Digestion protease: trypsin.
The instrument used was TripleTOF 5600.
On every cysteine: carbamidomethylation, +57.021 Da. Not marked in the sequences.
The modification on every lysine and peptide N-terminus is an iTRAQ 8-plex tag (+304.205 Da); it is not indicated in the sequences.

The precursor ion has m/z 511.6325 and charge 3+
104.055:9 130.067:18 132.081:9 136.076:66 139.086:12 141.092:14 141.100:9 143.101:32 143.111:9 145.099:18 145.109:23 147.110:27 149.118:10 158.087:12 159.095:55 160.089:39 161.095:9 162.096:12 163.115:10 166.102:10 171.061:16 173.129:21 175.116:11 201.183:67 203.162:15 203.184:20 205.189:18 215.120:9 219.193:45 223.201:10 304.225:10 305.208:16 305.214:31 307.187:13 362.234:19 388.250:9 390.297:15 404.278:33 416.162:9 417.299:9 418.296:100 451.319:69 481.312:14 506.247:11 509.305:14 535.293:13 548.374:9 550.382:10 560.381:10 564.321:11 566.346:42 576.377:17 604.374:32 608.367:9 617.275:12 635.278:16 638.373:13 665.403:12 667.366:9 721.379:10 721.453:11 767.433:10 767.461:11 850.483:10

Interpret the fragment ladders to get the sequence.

The precursor, m/z 511.6325 with charge state 3+, has neutral mass 1531.876 Da.

y ladder (C-terminus first), start = water + proton (19.018):
y1 451.319: +432.301 = K(+304.21)
y2 566.346: +115.027 = D
y3 665.403: +99.057 = V
Subtract the last y ion from the whole peptide (MH+): 867.48 = an unresolved gap

Start at 1.007 (a proton) and follow the b series from the N-terminus:
b1 418.296: +417.289 = L/I with the terminal +304.21
b2 604.374: +186.078 = W
b3 767.433: +163.059 = Y

From b 767.433, y 665.403 and the neutral mass: 101.05 = T

Match = LWYTVDK, mass (calc.) = 1531.886 Da. The mass differences alone cannot distinguish L from I.

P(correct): 0.99
Ion assignments:
mz,ion
136.08,Imm-Y
159.10,Imm-W
305.21,whole tag
390.30,a1
418.30,b1
451.32,y1
566.35,y2
576.38,a2
604.37,b2
665.40,y3
767.43,b3
850.48,b4-18